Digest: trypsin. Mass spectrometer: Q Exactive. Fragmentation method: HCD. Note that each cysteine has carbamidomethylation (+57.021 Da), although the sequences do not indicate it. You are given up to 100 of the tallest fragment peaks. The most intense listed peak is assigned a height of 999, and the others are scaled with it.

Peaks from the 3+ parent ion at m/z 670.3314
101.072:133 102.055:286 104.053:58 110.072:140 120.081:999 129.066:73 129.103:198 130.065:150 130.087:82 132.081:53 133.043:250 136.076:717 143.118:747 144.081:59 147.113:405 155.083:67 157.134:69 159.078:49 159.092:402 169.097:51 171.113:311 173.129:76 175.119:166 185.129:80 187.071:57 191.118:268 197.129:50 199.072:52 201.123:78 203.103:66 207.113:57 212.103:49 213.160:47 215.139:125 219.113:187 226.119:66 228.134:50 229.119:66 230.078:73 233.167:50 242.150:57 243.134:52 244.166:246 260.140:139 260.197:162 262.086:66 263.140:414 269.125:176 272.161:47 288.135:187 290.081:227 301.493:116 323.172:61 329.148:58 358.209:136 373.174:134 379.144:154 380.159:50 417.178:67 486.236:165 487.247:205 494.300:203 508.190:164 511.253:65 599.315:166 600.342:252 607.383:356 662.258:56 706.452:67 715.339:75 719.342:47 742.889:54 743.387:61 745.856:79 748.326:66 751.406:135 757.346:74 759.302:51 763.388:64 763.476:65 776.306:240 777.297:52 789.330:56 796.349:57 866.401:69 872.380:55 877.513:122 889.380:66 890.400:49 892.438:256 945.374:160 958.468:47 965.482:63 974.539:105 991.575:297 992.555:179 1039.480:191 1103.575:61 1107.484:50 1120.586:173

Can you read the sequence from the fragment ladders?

The neutral mass calculated from the precursor m/z 670.3314 and charge 3+ is 2007.972 Da.

y ladder from the C-terminus, baseline water + proton = 19.018:
y1 147.113: +128.095 = K
y2 260.197: +113.084 = L/I
y4 494.300: +234.103 = a gap (could be A + Y, or F + S, or H + P, in either order)
y5 607.383: +113.083 = L/I
y6 706.452: +99.069 = V
y7 763.476: +57.024 = G
y8 877.513: +114.037 = N
y9 991.575: +114.062 = N
MH+ minus the last y ion: 1017.40 = a gap, not read here

With a proton (1.007) as the starting point, the b ladder from the N-terminus reads:
b2 219.113: +218.106 = a gap (could be A + F, in either order)
b3 379.144: +160.031 = C(+57.02)
b4 508.190: +129.046 = E
b6 662.258: +154.068 = a gap (could be G + P, in either order)
b7 776.306: +114.048 = N
b8 889.380: +113.074 = L/I

Across the two ladders, b 889.380 to the complement of y 991.575: 129.03 = E

These steps get as far as (218.106 Da)CE(154.068 Da)NLENNGVL(234.103 Da)LK, leaving the gaps open. Any L could be I.

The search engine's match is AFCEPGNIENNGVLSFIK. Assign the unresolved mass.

AF accounts for the 218.106 gap (calc. 218.106).
PG accounts for the 154.068 gap (calc. 154.074).
SF accounts for the 234.103 gap (calc. 234.100).
The peptide's calculated mass is 2007.972 Da.

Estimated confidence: 99%
Peak assignments: 120.081 imm. F; 147.113 y1; 607.383 y5; 991.575 y9; 102.055 imm. E; 191.118 a2; 133.043 imm. C(cam); 776.306 b7; 494.300 y4; 129.103 y1-H2O; 219.113 b2; 269.125 int. PGN; 1120.586 y10; 508.190 b4; 260.197 y2; 379.144 b3; 751.406 y14++; 877.513 y8; 974.539 y9-NH3; 130.087 y1-NH3; 706.452 y6; 889.380 b8; 511.253 int. PGNIE; 763.476 y7; 743.387 y14-NH3++ M+1; 1103.575 y10-NH3; 662.258 b6; 742.889 y14-NH3++